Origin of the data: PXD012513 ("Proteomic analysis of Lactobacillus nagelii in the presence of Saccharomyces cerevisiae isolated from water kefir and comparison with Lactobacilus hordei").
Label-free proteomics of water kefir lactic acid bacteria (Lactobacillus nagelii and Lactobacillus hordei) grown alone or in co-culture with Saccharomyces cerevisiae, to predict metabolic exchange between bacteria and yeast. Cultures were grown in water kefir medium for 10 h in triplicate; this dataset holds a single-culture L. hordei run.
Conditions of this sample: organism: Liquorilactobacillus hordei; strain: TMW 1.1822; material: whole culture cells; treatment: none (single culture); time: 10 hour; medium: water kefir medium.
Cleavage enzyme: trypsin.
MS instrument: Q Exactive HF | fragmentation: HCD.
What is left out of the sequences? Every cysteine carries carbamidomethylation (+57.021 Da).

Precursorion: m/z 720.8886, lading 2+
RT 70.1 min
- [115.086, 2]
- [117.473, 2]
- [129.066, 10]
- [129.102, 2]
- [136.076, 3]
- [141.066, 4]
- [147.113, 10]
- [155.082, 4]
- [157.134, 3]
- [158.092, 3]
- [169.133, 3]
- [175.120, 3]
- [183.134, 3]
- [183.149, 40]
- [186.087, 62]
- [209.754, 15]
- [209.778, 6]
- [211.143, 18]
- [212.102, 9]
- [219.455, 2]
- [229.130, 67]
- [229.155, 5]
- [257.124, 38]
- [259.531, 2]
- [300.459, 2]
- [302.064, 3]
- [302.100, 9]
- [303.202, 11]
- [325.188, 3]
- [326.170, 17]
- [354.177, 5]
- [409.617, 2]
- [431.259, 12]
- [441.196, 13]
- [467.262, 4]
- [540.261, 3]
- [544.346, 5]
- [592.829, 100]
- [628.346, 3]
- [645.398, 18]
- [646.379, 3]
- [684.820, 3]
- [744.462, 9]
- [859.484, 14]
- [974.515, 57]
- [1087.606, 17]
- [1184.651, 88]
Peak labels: 592.83: y(11)^2; 1184.65: y(11); 229.13: a(4); 186.09: b(3); 974.52: y(9); 183.15: int PI-CO; 257.12: b(4); 211.14: int PI; 645.40: y(6); 1087.61: y(10); 326.17: int PID; 859.48: y(8); 441.20: int PIDD; 431.26: y(4); 303.20: y(3); 147.11: y(1); 129.07: b(2); 744.46: y(7); 544.35: y(5); 229.16: y(2)-NH3; 354.18: b(5); 467.26: b(6); 158.09: a(3); 628.35: y(12)^2; 129.10: y(1)-H2O
Likeliest peptide: AGGAPIDDVTIQGVK
How sure: 99%
Mods: none
Mass error: +0.4 ppm
Bond coverage: 12 of 14
Species: Liquorilactobacillus hordei
Stretches of unproven order: A1-G2, G13-V14